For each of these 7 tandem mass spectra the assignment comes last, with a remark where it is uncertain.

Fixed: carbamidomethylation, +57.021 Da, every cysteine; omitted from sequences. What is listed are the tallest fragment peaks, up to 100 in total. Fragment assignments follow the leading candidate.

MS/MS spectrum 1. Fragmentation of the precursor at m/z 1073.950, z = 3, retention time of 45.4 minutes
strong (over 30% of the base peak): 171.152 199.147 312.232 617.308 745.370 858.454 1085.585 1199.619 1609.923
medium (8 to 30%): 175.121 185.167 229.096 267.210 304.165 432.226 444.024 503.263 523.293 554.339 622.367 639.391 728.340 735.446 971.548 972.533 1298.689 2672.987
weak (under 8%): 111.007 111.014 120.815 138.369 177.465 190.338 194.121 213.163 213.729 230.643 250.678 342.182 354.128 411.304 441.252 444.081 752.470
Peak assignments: 175.12: y1; 304.17: y2; 432.23: y3; 503.26: y4; 617.31: y5; 745.37: y6; 858.45: y7; 971.55: y8; 1085.59: y9; 1199.62: y10; 1298.69: y11; 1609.92: y14; 728.34: y6-NH3; 171.15: int(VV-CO); 185.17: int(VL-CO); 199.15: int(VV); 213.16: int(VL); 229.10: int(NN); 312.23: int(VVL); 342.18: int(NNI); 411.30: int(VVLV); 441.25: int(LVNN)
Call: DPYVKKLLNARRRVVLVNNILQNAQER (90%)
From protein: SNARE-associated protein Snapin (SNAPIN, O95295) | Position in protein: 79-105 | Neutral mass: 3218.828 Da | Order taken from the database: D1-R13, V14-L16

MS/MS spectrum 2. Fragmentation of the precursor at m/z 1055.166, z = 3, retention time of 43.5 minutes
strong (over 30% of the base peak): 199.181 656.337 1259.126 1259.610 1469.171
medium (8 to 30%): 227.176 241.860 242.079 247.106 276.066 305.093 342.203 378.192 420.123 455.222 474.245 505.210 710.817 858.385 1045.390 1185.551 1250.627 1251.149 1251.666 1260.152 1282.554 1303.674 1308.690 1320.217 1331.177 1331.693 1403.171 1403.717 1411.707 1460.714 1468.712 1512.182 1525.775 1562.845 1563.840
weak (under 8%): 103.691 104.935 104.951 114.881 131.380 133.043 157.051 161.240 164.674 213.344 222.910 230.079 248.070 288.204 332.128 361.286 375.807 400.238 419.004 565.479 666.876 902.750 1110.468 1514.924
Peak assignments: 247.11: y2; 656.34: y6; 1259.61: y21++; 1469.17: y25++; 227.18: b2; 342.20: b3; 230.08: y2-NH3; 199.18: a2; 305.09: int(CGS); 420.12: int(DCGS); 133.04: immonium C(cam)
Call: ILDCGSPDIEVHTYPFGWYQ(+0.98)KPIAQNN (55%) / anything else (45%)
Neutral mass: 3162.476 Da

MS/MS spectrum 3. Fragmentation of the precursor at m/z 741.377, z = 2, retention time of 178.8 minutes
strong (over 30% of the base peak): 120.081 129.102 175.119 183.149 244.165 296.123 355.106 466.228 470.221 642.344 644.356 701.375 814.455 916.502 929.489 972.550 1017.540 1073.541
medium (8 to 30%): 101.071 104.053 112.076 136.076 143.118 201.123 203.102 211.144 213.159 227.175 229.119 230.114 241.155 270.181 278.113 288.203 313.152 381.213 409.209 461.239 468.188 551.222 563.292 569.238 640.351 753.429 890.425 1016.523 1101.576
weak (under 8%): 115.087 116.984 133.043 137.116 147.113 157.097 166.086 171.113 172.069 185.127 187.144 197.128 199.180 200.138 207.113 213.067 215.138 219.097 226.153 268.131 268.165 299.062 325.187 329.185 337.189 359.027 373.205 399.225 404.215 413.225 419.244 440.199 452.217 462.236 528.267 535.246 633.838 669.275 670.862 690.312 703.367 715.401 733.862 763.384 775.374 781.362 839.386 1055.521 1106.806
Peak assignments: 175.12: y1; 288.20: y2; 419.24: y3; 644.36: y5; 701.38: y6; 814.46: y7; 929.49: y8; 1016.52: y9; 1073.54: y10; 642.34: y12++; 296.12: b3; 409.21: b4; 466.23: b5; 781.36: b8; 399.23: y7-NH3++; 1055.52: y10-H2O; 528.27: y10-H2O++; 633.84: y12-NH3++; 278.11: b3-H2O; 535.25: b6-H2O; 268.13: a3; 381.21: a4; 268.17: int(PLG); 470.22: int(PLGSD); 101.07: immonium Q; 104.05: immonium M
Call: (-17.03)-QSPLGSDLGPQMLR (99%)
From protein: Cartilage oligomeric matrix protein (COMP, P49747) | Position in protein: 23-36 | Neutral mass: 1480.739 Da | Order taken from the database: Q1-S2, P10-Q11

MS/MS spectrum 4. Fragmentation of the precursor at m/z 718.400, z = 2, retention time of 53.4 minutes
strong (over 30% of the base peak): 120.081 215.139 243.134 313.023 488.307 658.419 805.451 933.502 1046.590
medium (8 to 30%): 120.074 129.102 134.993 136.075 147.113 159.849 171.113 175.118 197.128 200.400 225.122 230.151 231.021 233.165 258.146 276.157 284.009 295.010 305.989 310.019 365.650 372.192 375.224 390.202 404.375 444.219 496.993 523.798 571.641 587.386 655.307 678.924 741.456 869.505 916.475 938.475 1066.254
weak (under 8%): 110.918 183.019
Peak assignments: 147.11: y1; 276.16: y2; 375.22: y3; 488.31: y4; 658.42: y6; 805.45: y7; 933.50: y8; 1046.59: y9; 523.80: y9++; 243.13: b2; 390.20: b3; 129.10: y1-H2O; 258.15: y2-H2O; 869.51: y8-CH4SO; 916.48: y8-NH3; 225.12: b2-H2O; 372.19: b3-H2O; 215.14: a2; 171.11: int(AV); 120.08: immonium F
Call: ELFLQM(+15.99)AVLVEK (90%)
From protein: Syntaxin-11 (STX11, O75558) | Position in protein: 226-237 | Neutral mass: 1434.785 Da | Order taken from the database: E1-L2, A7-V8

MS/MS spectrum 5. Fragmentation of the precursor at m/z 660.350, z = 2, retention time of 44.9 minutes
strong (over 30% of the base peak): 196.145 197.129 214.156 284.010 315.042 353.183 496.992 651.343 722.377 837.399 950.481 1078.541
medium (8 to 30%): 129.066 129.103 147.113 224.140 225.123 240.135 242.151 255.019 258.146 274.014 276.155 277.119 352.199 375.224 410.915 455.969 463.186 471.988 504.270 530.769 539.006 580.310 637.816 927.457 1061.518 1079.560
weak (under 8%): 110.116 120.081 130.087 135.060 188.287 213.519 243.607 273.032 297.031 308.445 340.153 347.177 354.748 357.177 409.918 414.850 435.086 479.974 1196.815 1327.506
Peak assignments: 147.11: y1; 276.16: y2; 375.22: y3; 504.27: y4; 651.34: y5; 722.38: y6; 837.40: y7; 950.48: y8; 1078.54: y9; 242.15: b2; 129.10: y1-H2O; 130.09: y1-NH3; 258.15: y2-H2O; 1061.52: y9-NH3; 530.77: y9-H2O++; 224.14: b2-H2O; 225.12: b2-NH3; 352.20: b3-H2O; 353.18: b3-NH3; 580.31: b5-H2O; 927.46: b8-H2O; 214.16: a2; 277.12: int(FE); 357.18: int(QLD); 463.19: int(DAFE); 120.08: immonium F
Call: QLQLDAFEVEK (99%)
From protein: Hyaluronan mediated motility receptor (HMMR, O75330) | Position in protein: 594-604 | Neutral mass: 1318.685 Da | Order taken from the database: Q1-L2

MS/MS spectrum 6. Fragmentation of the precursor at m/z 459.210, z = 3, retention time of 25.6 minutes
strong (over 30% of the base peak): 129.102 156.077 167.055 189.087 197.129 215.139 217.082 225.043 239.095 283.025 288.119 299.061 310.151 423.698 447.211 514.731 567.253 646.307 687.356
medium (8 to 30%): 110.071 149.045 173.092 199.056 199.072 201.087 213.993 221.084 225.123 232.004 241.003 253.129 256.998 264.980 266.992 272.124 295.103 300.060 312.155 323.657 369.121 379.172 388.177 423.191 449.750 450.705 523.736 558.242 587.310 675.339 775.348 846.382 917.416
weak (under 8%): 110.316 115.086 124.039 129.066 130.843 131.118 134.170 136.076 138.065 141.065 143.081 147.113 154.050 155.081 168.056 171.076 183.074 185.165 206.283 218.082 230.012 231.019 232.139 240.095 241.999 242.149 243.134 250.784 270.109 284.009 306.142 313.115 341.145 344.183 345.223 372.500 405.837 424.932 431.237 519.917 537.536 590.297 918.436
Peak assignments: 156.08: y1; 253.13: y2; 310.15: y3; 447.21: y4; 646.31: y6; 323.66: y6++; 775.35: y7; 388.18: y7++; 846.38: y8; 423.70: y8++; 917.42: y9; 523.74: y10++; 567.25: y11++; 243.13: b2; 138.07: y1-H2O; 558.24: y5-NH3; 379.17: y7-H2O++; 450.71: y9-NH3++; 514.73: y10-H2O++; 225.12: b2-H2O; 312.16: b3-H2O; 215.14: a2; 270.11: int(SEA-H2O); 272.12: int(EAA); 288.12: int(SEA); 110.07: immonium H
Call: ELSEAAEAQHGPH (99%)
From protein: Syntaxin-11 (STX11, O75558) | Position in protein: 109-121 | Neutral mass: 1374.608 Da | Order taken from the database: E1-L2, A8-Q9

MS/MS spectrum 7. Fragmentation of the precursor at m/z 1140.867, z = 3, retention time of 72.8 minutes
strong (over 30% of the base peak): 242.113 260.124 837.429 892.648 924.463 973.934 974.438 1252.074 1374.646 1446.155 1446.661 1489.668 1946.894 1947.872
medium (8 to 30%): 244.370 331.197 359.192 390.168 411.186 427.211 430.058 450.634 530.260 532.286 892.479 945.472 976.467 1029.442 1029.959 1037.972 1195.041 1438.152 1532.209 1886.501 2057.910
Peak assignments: 532.29: y4; 837.43: y7; 924.46: y8; 1374.65: y12; 1489.67: y13; 1946.89: y17; 973.93: y17++; 1037.97: y18++; 1195.04: y21++; 1446.16: y25++; 260.12: b3; 359.19: b4; 530.26: b6; 2057.91: y18-NH3; 1029.44: y18-NH3++; 242.11: b3-H2O; 331.20: a4; 390.17: int(PEY); 974.44: y17++ isotope; 1446.66: y25++ isotope
Call: STAVGNPEYLNTVQPTCVN(+0.98)STFDSPAHWAQK (90%)
From protein: Epidermal growth factor receptor (EGFR, P00533) | Position in protein: 1130-1160 | Neutral mass: 3419.579 Da | Order taken from the database: S1-A3, G5-N6, P7-L10, N11-V13, P15-V18, S20-D23, P25-H27, W28-K31

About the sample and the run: Material from Homo sapiens was analysed. Precursor fragmentation: HCD.